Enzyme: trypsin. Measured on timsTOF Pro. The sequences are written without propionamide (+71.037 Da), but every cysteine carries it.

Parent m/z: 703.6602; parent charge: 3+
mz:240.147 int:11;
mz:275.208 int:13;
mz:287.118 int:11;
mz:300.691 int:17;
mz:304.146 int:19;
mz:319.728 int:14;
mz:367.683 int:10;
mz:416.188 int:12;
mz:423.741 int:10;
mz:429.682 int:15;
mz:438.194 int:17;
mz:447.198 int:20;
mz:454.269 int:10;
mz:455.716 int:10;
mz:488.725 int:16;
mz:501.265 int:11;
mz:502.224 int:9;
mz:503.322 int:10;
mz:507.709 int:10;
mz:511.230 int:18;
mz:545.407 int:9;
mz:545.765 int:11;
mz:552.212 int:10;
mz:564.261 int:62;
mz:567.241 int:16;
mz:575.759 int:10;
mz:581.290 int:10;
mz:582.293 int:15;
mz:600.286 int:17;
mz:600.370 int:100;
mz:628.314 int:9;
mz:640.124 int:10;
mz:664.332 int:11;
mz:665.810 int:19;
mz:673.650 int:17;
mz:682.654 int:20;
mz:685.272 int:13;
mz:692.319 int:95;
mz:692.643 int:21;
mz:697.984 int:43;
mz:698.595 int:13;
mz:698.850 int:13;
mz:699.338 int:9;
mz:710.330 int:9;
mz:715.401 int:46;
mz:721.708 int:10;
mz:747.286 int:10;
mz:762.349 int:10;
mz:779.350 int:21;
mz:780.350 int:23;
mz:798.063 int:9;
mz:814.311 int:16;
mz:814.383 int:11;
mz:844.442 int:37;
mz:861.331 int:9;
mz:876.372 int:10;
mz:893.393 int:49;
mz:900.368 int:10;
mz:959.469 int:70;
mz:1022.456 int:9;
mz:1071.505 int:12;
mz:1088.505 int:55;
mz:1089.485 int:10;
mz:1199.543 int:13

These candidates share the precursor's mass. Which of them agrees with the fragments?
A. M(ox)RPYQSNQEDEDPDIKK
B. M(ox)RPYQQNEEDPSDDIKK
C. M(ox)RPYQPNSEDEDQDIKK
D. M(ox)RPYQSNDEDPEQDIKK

A, namely M(ox)RPYQSNQEDEDPDIKK. The b and y ion matches total 18 for A, 6 for B, 6 for C and 10 for D.

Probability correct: 99%
Fragment matches: {"275.208": "y2+", "503.322": "y4+", "600.370": "y5+", "300.691": "y5++", "715.401": "y6+", "844.442": "y7+", "959.469": "y8+", "1088.505": "y9+", "665.810": "y11++", "304.146": "b2+", "564.261": "b4+", "692.319": "b5+", "779.350": "b6+", "893.393": "b7+", "447.198": "b7++", "511.230": "b8++", "575.759": "b9++", "861.331": "b14++", "1199.543": "y10-NH3+", "240.147": "b2-CH4SO+", "287.118": "b2-NH3+", "876.372": "b7-NH3+", "438.194": "b7-H2O++", "502.224": "b8-H2O++", "567.241": "b9-NH3++", "697.984": "prec-NH3+++", "454.269": "int. PDIK"}